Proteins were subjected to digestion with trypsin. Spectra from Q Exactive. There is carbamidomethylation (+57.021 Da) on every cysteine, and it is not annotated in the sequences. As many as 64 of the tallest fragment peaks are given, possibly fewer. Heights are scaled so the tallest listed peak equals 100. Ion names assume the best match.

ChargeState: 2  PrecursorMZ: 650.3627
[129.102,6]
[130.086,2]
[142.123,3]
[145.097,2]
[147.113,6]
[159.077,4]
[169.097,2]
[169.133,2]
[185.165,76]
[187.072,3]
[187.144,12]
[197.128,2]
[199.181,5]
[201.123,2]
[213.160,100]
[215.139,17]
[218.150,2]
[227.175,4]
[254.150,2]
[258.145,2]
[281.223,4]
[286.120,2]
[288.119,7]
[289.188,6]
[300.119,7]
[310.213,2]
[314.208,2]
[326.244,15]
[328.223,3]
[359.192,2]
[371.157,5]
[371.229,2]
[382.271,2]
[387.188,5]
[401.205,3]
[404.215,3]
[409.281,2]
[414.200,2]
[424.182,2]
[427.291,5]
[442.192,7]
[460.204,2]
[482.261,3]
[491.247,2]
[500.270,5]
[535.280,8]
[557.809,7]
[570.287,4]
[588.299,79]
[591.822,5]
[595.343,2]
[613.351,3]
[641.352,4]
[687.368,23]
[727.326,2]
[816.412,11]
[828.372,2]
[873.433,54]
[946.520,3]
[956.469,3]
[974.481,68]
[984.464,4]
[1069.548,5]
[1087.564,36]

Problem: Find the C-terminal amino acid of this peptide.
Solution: Lysine (K).

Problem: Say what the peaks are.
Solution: 147.113 y1+ +K; 218.150 y2+ +A; 289.188 y3+ +A; 404.215 y4+ +D; 491.247 y5+ +S; 588.299 y6+ +P; 687.368 y7+ +V; 816.412 y8+ +E; 873.433 y9+ +G; 974.481 y10+ +T; 1087.564 y11+ +L; 213.160 b2+ +VL; 326.244 b3+ +L; 427.291 b4+ +T; 613.351 b6+ +GE; 129.102 y1-H2O+; 130.086 y1-NH3+; 201.123 y2-NH3+; 387.188 y4-NH3+; 570.287 y6-H2O+; 956.469 y10-H2O+; 1069.548 y11-H2O+; 535.280 y11-H2O++; 591.822 y12-H2O++; 409.281 b4-H2O+; 595.343 b6-H2O+; 185.165 a2+; 641.352 precursor-H2O++; 159.077 int(TG); 169.133 int(VP-CO); 187.072 int(GE); 187.144 int(LT-CO); 197.128 int(VP); 199.181 int(LL-CO); 215.139 int(LT); 227.175 int(LL); 288.119 int(TGE); 300.119 int(PSD); 310.213 int(LLT-H2O); 328.223 int(LLT); 371.157 int(PSDA); 401.205 int(LTGE); 442.192 int(PSDAA)

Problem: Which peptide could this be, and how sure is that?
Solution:
1) VLLTGEVPSDAAK, probability 99%

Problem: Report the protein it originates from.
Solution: BON domain protein (C7S16_3839, A0AAW9D5Z2, Burkholderia thailandensis), residues 73 to 85.

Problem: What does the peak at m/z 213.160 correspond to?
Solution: m/z 213.160 is due to b2+, that is, the first 2 residues (VL), charge 1+.

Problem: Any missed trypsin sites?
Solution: Missed sites: 0.

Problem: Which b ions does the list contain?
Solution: b2, b3, b4 and b6.